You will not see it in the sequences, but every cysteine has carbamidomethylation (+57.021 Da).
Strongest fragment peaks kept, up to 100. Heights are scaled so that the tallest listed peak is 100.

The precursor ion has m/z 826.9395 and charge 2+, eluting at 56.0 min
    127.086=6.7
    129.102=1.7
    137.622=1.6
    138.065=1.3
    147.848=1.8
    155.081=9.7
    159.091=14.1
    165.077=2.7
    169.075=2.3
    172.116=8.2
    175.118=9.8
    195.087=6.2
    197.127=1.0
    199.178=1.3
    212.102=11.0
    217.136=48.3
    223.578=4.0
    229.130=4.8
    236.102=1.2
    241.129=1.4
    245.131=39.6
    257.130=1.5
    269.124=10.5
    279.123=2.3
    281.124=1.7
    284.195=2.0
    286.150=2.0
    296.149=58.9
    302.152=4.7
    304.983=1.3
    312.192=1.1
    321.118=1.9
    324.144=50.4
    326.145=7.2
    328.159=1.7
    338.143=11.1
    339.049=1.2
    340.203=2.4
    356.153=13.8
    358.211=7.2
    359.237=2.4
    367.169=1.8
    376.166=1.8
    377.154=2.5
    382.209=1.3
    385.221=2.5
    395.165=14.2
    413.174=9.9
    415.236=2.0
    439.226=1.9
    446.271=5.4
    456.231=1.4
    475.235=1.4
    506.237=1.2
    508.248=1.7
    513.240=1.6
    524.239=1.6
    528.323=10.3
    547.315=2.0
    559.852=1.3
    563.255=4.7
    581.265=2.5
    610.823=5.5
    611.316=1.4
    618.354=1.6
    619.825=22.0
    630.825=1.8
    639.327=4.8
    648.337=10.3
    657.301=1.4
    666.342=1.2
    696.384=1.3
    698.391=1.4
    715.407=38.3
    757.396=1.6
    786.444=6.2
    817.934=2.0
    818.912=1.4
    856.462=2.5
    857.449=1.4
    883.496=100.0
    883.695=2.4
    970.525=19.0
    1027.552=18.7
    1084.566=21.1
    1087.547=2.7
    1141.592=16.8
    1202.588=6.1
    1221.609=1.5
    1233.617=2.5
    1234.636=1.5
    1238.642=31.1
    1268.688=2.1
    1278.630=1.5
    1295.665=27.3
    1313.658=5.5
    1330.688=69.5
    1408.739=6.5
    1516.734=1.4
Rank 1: MLLGPGGGSPAPATSLAR
Match probability: 99%
Other candidates: -
Modified residues: none
Chemical formula: C71H121N21O22S
Monoisotopic mass: 1651.8716 Da
Error: -4.3 ppm
Matched intensity: 58%
Bonds covered: 15 of 17
Observed mass: 1651.864 Da
Stretches of unproven order: M1-L2, L16-A17
Ion assignments:
* 175.118 = y1 +R
* 359.237 = y3 +LA
* 446.271 = y4 +S
* 547.315 = y5 +T
* 618.354 = y6 +A
* 715.407 = y7 +P
* 786.444 = y8 +A
* 883.496 = y9 +P
* 970.525 = y10 +S
* 1027.552 = y11 +G
* 1084.566 = y12 +G
* 1141.592 = y13 +G
* 1238.642 = y14 +P
* 619.825 = y14²⁺
* 1295.665 = y15 +G
* 648.337 = y15²⁺
* 1408.739 = y16 +L
* 245.131 = b2 +ML
* 358.211 = b3 +L
* 415.236 = b4 +G
* 229.130 = y2-NH3
* 1221.609 = y14-NH3
* 610.823 = y14-H2O²⁺
* 611.316 = y14-NH3²⁺
* 1278.630 = y15-NH3
* 639.327 = y15-H2O²⁺
* 340.203 = b3-H2O
* 217.136 = a2
* 817.934 = precursor-H2O²⁺
* 127.086 = int GP-CO
* 155.081 = int GP
* 212.102 = int GPG
* 269.124 = int GPGG
* 284.195 = int LLG
* 356.153 = int PGGGS
Probably mixed in: HWPFMVVNDAGRPK (2+), giving b2 324.144, y5 528.323, y7 757.396, y8 856.462, y12 1330.688

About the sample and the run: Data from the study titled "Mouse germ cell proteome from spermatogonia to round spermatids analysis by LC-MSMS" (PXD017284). Sample species: Mus musculus. Experimental condition: material: male germ cells; fraction: fraction 5. The protein sample was treated with trypsin for digestion. Mass spectrometer: Q Exactive HF. Fragmentation method: HCD.